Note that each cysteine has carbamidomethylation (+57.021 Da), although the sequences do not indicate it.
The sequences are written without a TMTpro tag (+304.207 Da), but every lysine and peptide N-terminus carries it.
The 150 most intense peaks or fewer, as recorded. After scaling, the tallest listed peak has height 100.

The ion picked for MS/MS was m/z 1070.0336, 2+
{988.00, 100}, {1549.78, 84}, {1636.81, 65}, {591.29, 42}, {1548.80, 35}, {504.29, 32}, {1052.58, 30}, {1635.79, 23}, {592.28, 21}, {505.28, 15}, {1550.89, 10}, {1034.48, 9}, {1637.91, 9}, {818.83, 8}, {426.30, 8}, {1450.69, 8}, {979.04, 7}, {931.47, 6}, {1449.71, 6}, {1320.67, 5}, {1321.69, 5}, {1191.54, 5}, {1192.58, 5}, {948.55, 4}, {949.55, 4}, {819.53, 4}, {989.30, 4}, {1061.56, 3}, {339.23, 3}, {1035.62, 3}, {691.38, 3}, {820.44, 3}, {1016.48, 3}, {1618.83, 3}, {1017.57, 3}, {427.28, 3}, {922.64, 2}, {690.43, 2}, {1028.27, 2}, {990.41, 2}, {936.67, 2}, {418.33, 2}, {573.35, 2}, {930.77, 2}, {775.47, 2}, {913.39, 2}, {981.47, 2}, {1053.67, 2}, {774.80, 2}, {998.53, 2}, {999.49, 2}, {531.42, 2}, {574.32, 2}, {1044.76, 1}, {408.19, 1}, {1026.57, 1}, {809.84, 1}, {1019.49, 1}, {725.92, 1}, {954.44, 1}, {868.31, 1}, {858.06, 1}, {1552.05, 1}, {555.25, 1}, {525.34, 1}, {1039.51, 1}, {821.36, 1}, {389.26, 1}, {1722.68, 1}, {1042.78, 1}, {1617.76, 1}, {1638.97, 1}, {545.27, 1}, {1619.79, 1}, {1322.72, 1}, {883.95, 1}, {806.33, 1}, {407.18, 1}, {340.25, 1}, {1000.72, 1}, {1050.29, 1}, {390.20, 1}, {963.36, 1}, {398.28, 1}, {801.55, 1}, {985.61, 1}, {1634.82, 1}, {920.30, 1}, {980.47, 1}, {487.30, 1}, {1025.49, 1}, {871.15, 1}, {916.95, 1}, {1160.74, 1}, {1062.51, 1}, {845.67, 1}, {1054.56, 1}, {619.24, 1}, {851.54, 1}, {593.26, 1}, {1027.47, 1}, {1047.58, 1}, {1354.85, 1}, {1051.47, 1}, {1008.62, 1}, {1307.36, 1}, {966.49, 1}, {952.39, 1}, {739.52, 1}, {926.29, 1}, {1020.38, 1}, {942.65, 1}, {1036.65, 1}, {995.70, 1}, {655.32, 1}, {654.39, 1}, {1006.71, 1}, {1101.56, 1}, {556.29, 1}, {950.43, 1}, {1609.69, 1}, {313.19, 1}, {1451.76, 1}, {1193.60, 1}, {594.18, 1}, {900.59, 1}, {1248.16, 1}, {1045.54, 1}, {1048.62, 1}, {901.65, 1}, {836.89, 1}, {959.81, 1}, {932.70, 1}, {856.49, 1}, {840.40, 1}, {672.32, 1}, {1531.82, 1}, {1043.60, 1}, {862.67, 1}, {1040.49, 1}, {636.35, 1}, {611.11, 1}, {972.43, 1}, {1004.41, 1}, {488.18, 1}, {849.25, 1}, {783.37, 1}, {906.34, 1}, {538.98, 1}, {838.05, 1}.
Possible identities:
* LLCEQNEEEVSPQLF - confident
Modifications: only the fixed ones; Calculated mass: 2138.0526 Da; Cleavages seen: 7 of 14; Observed mass: 2138.053 Da; Residues the ladder does not order: L2-C3, Q5-E8, P12-F15
Peak assignments:
| m/z | ion |
|---|---|
| 504.29 | y4 |
| 591.29 | y5 |
| 690.43 | y6 |
| 819.53 | y7 |
| 418.33 | b1 |
| 691.38 | b3 |
| 820.44 | b4 |
| 1320.67 | b8 |
| 1449.71 | b9 |
| 1548.80 | b10 |
| 1635.79 | b11 |
| 1618.83 | b11-NH3 |
| 1034.48 | a6 |
| 505.28 | y4 M+1 |
| 592.28 | y5 M+1 |
| 821.36 | b4 M+1 |
| 1321.69 | b8 M+1 |
| 1619.79 | b11-NH3 M+1 |

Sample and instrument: The sample originates from Rattus norvegicus. The sample: strain: Sprague Dawley; material: supraoptic nucleus (neuronal cell bodies); group: treatments mixed within TMT plex: control and 48 h water deprivation; fraction: 13. Enzyme used for proteolysis: trypsin. The instrument in this experiment was Orbitrap Fusion Lumos; ions were fragmented by CID. Fragments were measured at unit resolution, so match them within 0.5 m/z.